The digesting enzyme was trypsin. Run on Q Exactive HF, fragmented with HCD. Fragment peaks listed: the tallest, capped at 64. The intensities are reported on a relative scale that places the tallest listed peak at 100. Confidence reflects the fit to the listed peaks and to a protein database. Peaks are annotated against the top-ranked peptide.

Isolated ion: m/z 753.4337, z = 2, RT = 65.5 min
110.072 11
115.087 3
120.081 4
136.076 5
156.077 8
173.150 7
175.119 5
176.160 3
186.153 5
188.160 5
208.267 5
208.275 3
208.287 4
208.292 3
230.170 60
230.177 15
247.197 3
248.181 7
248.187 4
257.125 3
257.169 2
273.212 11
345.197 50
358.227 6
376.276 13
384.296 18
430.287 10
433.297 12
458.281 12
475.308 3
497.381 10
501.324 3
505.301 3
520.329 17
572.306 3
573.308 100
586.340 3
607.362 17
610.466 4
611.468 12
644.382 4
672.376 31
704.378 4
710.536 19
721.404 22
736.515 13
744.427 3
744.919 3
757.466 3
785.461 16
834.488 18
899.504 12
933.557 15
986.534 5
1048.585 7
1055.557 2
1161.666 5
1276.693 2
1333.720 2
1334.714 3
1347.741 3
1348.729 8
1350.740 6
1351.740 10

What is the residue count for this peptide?
It has 10 residues.

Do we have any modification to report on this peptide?
Yes, the peptide carries a TMT 6/10/11-plex tag on the N-terminus and a TMT 6/10/11-plex tag on K10.

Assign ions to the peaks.
573.308: b3, 230.170: tag ion, 345.197: b1, 672.376: b4, 721.404: y5, 834.488: y6, 607.362: y4, 520.329: y3, 785.461: b5, 933.557: y7, 376.276: y1, 433.297: y2, 899.504: b6, 458.281: b2, 430.287: a2, 1048.585: y8, 1161.666: y9, 986.534: b7, 644.382: a4, 704.378: y5-NH3, 757.466: a5, 744.919: parent-NH3²⁺, 744.427: parent-H2O²⁺, 1055.557: b8-H2O

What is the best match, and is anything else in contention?
(+229.16)-DIDVLNSSGK(+229.16) (99%)